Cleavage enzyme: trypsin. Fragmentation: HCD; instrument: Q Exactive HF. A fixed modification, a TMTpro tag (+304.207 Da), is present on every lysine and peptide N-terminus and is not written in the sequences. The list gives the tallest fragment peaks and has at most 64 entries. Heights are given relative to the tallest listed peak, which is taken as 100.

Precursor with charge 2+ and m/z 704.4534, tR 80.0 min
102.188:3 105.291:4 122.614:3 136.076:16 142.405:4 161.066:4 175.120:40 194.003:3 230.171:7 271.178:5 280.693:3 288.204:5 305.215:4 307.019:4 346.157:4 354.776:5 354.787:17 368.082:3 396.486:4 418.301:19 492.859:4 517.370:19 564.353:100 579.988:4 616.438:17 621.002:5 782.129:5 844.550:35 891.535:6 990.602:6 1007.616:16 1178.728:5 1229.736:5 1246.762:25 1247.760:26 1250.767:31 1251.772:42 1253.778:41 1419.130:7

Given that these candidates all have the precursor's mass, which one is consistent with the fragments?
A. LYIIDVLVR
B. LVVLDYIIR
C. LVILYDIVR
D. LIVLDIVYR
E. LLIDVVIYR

Answer B: LVVLDYIIR.

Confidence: 99%
Identified fragments: 136.076 [imm. Y] | 175.120 [y_1] | 271.178 [y_2-NH3] | 288.204 [y_2] | 305.215 [tag ion] | 418.301 [b_1] | 517.370 [b_2] | 564.353 [y_4] | 616.438 [b_3] | 844.550 [b_5] | 891.535 [y_7] | 990.602 [y_8] | 1007.616 [b_6]